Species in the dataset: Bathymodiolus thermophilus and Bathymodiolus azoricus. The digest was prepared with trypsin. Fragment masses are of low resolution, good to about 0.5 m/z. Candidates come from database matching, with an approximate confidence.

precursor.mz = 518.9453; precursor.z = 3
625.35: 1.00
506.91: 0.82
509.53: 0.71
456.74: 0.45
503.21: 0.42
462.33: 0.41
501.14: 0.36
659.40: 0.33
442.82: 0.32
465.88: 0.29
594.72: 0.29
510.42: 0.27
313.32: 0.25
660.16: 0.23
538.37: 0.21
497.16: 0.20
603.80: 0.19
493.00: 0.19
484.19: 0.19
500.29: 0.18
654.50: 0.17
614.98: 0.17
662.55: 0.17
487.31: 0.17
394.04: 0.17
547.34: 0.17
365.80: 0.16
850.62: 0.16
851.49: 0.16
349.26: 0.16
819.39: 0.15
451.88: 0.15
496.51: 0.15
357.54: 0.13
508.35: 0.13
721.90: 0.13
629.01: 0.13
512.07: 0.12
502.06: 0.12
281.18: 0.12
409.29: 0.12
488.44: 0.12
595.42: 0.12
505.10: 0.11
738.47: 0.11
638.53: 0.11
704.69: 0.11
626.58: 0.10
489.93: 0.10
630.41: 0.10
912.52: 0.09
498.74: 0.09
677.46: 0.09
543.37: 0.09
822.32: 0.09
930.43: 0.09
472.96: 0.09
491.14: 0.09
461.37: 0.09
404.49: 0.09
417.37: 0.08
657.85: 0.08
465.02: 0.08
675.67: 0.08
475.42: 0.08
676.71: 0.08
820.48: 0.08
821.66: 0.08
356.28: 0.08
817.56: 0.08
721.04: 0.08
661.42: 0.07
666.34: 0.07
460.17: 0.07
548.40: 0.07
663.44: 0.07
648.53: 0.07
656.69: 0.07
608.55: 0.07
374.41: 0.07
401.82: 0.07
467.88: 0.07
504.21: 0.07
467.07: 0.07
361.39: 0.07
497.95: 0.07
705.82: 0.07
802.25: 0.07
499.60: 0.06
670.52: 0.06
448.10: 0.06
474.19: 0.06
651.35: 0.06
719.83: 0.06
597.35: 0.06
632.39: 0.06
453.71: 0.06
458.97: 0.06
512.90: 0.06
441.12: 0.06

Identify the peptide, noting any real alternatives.
1. KGGLQMDSLYITTK, probability 0.99

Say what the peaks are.
349.26	y3
356.28	b4
365.80	b7++
409.29	b8++
456.74	b9-H2O++
462.33	y4
465.88	b9++
484.19	b5
547.34	b10++
597.35	b6-H2O
603.80	b11++
625.35	y5
654.50	b12++
738.47	y6
930.43	b9

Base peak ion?
Assignment for m/z 625.35: y5, i.e. the last 5 residues (YITTK), charge 1+.

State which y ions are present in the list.
y3, y4, y5 and y6.

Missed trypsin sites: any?
1; cleavage was missed after K1.

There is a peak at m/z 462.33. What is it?
Assignment for m/z 462.33: y4, i.e. the last 4 residues (ITTK), charge 1+.